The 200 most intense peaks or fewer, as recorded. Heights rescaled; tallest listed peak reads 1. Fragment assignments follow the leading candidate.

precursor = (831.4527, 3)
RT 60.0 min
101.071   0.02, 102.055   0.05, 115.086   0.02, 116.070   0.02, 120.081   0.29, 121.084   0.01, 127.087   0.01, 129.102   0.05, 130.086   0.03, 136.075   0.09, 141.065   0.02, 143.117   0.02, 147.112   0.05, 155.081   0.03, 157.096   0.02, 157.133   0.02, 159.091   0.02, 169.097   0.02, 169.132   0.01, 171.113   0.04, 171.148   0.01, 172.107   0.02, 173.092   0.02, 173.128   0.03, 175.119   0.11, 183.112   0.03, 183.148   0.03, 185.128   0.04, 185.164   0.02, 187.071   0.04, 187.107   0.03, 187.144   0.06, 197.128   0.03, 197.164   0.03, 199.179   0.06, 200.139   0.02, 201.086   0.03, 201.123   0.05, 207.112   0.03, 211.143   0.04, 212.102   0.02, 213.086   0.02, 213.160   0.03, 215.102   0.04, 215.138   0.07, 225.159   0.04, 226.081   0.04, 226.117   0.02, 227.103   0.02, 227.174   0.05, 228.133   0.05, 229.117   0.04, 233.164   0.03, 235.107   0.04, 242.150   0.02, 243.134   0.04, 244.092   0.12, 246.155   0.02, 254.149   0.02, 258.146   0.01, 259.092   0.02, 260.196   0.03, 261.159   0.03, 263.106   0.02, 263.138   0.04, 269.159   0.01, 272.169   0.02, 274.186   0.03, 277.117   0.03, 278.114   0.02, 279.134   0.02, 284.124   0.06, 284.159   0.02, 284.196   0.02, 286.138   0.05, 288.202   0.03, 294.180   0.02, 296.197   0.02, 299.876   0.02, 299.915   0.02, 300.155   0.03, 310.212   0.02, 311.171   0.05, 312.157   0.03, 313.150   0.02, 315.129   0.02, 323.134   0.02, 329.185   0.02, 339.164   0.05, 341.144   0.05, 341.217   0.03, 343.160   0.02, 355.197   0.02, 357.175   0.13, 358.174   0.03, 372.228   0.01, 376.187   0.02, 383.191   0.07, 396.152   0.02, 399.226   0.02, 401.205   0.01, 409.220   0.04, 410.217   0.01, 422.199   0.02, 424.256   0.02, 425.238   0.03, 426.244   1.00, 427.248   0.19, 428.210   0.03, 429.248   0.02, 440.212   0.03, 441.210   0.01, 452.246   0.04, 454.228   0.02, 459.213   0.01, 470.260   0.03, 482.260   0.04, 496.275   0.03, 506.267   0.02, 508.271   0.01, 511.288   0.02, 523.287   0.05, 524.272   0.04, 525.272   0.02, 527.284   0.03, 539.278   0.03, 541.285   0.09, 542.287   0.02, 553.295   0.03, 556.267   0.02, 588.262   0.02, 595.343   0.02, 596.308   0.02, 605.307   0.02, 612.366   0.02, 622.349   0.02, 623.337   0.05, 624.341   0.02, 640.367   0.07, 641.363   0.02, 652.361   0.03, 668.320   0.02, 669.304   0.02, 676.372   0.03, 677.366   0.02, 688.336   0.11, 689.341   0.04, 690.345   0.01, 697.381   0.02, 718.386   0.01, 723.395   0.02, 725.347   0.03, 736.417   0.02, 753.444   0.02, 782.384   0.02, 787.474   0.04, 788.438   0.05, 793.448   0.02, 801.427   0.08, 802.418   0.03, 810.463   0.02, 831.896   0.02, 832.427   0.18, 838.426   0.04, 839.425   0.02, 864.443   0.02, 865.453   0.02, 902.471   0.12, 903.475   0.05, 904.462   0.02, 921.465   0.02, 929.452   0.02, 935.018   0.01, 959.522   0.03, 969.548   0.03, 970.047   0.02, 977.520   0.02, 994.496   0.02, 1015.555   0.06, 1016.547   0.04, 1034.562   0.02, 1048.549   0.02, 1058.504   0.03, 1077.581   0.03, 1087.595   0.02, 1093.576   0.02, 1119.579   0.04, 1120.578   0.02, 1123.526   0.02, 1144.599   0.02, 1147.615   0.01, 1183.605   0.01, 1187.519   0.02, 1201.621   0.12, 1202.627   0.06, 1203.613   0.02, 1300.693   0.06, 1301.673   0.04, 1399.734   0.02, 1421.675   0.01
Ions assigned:
102.055 a(1)
120.081 imm. F
121.084 imm. F 13C
127.087 internal-GP-CO
129.102 internal-VG-CO
143.117 internal-AV-CO
155.081 internal-GP
157.096 internal-VG
157.133 internal-LA-CO
171.113 internal-AV
175.119 y(1)
185.128 internal-LA
185.164 internal-VL-CO
187.071 internal-GE
187.144 internal-LT-CO
197.128 internal-LT-H2O
199.179 internal-LL-CO
200.139 internal-NL-CO
201.123 internal-EV-CO
212.102 internal-GPG
213.086 internal-DP
213.160 internal-VL
215.138 internal-LT
226.081 b(2)-H2O
227.174 internal-LL
228.133 internal-NL
229.117 internal-EV
233.164 internal-LF-CO
243.134 internal-EL
244.092 b(2)
261.159 internal-LF
272.169 y(2)
284.124 internal-PGE
284.196 internal-LAV
286.138 internal-GEV
300.155 internal-GEL
329.185 a(3)
339.164 b(3)-H2O
341.144 internal-GPGE
341.217 internal-NLL
357.175 b(3)
376.187 internal-LFD
383.191 internal-PGEV
399.226 internal-VGEL
401.205 internal-GELT
409.220 y(4)-NH3
426.244 y(4)
427.248 y(4) 13C
452.246 b(4)-H2O
470.260 b(4)
482.260 internal-PGEVV
523.287 b(5)-H2O
524.272 b(5)-NH3
525.272 b(5)-NH3 13C
539.278 internal-PGEVVG
612.366 a(6)
622.349 b(6)-H2O
623.337 b(6)-NH3
624.341 b(6)-NH3 13C
640.367 b(6)
688.336 y(6)
689.341 y(6) 13C
690.345 y(6) 13C2
736.417 b(7)-NH3
753.444 b(7)
788.438 y(23)+++
793.448 b(8)-NH3
801.427 y(7)
810.463 b(8)
902.471 y(8)
903.475 y(8) 13C
1015.555 y(9)
1093.576 b(11)
1144.599 y(10)
1183.605 y(11)-H2O
1201.621 y(11)
1202.627 y(11) 13C
1300.693 y(12)
Interpretation: ENLLAVLGPGEVVGELTLFDPGPR (very strong, 99%)
Modified residues: none
Elemental formula: C113H182N28O35
Monoisotopic mass: 2491.3322 Da
Share of listed intensity explained: 60%
Bond coverage: 18 of 23
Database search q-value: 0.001
Neutral mass: 2491.336 Da
Order not shown by the fragments: A5-V6, P9-E11, F19-D20, P21-G22

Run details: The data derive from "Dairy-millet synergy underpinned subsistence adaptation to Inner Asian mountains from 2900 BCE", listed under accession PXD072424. The sample: organism: Homo sapiens; material: dental calculus; extract: EDTA demineralization, FASP tryptic digest. The protease here was trypsin. The instrument was Q Exactive HF.